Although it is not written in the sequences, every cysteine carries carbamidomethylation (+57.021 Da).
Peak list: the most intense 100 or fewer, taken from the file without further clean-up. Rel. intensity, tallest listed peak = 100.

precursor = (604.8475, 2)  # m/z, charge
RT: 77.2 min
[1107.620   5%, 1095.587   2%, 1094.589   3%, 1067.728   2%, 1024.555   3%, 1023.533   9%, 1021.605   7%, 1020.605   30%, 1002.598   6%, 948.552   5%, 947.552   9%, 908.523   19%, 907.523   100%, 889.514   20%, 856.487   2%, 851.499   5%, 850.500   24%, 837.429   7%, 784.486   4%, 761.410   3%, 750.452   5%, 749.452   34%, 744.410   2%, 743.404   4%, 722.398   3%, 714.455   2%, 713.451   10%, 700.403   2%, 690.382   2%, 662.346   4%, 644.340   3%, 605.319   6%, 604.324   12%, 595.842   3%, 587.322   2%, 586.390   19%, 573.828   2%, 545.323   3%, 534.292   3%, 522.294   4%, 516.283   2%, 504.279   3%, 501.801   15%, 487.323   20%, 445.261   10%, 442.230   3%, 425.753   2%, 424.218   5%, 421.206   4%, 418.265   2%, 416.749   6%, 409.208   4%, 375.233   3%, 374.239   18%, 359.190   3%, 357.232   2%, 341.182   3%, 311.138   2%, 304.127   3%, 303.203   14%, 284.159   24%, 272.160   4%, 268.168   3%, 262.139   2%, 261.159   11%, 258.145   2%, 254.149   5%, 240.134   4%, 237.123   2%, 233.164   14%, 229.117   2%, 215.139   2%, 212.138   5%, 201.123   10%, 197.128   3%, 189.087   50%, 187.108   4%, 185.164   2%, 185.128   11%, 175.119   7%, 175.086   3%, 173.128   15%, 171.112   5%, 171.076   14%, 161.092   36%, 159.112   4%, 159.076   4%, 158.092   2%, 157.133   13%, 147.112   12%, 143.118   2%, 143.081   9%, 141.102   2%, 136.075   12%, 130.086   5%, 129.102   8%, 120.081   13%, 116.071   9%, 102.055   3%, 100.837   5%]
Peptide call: TSLGTYVLAGVK
Assignment confidence: high, 99%
Modified residues: none
Error: -0.7 ppm
Matched intensity: 71%
Bonds covered: 9 of 11
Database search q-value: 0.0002
Measured neutral mass: 1207.680 Da
Order not shown by the fragments: T1-S2, G10-V11
Identified fragments: y1-H2O at 129.102, y1-NH3 at 130.086, immonium Y at 136.075, internal LG-CO at 143.118, y1 at 147.112, internal LA-CO at 157.133, internal GT at 159.076, a2 at 161.092, b2-H2O at 171.076, internal LG at 171.112, internal SL-CO at 173.128, internal LA at 185.128, b2 at 189.087, internal SL at 201.123, internal SLG-H2O at 240.134, internal LGT-H2O at 254.149, internal SLG at 258.145, internal LGT at 272.160, b3-H2O at 284.159, y3 at 303.203, b4-H2O at 341.182, b4 at 359.190, y4 at 374.239, y7++ at 375.233, y8-H2O++ at 416.749, internal GTYV at 421.206, y8++ at 425.753, b5-H2O at 442.230, y9-H2O++ at 445.261, y5 at 487.323, y10-H2O++ at 501.801, y6 at 586.390, precursor-H2O++ at 595.842, y7 at 749.452, y7 isotope at 750.452, y8 at 850.500, y8 isotope at 851.499, y9-H2O at 889.514, y9 at 907.523, y9 isotope at 908.523, y10-H2O at 1002.598, y10 at 1020.605, y10 isotope at 1021.605

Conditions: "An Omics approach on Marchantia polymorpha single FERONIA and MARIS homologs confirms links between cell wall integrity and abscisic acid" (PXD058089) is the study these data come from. The analysed material came from Marchantia polymorpha. The sample: run type: fraction series; material: thallus with rhizoids; pooled conditions: Tak-1, Tak-2, Mpfer-1, Mpmri-1; extract: strong cation exchange fractionation; fraction: SCX fraction 6. Digestion was done with trypsin. Instrument used: Q Exactive Plus. Fragmentation used: HCD.